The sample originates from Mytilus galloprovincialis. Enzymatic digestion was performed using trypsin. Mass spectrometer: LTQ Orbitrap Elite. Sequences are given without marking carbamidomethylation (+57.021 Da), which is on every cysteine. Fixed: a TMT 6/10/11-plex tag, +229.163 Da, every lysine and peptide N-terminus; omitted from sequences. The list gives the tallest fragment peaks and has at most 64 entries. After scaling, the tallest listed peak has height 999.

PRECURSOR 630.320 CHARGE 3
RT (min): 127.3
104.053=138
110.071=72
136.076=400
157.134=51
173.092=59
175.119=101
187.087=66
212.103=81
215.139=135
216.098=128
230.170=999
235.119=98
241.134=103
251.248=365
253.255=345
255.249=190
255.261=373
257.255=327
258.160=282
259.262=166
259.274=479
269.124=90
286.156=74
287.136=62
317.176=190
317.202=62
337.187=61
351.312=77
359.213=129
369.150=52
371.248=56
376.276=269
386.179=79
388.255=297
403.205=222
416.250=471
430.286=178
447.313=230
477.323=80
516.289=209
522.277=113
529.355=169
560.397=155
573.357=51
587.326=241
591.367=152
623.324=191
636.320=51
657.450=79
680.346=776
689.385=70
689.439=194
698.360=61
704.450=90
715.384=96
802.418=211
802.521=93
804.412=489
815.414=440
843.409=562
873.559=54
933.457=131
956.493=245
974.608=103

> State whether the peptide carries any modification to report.
No modification to report.

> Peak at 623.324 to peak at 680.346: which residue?
The residue mass of glycine (G) is 57.021, which matches the gap of 57.022.

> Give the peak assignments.
175.119 (y1 +R) | 403.205 (y4 +GGN) | 516.289 (y5 +I) | 587.326 (y6 +A) | 715.384 (y7 +Q) | 802.418 (y8 +S) | 933.457 (y9 +M) | 359.213 (b1 +E) | 522.277 (b2 +Y) | 623.324 (b3 +T) | 680.346 (b4 +G) | 843.409 (b5 +Y) | 956.493 (b6 +L) | 386.179 (y4-NH3) | 698.360 (y7-NH3) | 815.414 (a5) | 269.124 (internal SQA-H2O) | 287.136 (internal SQA) | 104.053 (Imm-M) | 136.076 (Imm-Y) | 230.170 (whole tag)

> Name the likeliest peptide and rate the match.
EYTGYLMSQAIGGNR
ID confidence: 99%
Probably mixed in: SLVCDPNGLLNTK [z=3] - 376.276 (y1) | 430.286 (b2) | 477.323 (y2) | 529.355 (b3) | 591.367 (y3) | 689.385 (b4) | 704.450 (y4) | 804.412 (b5)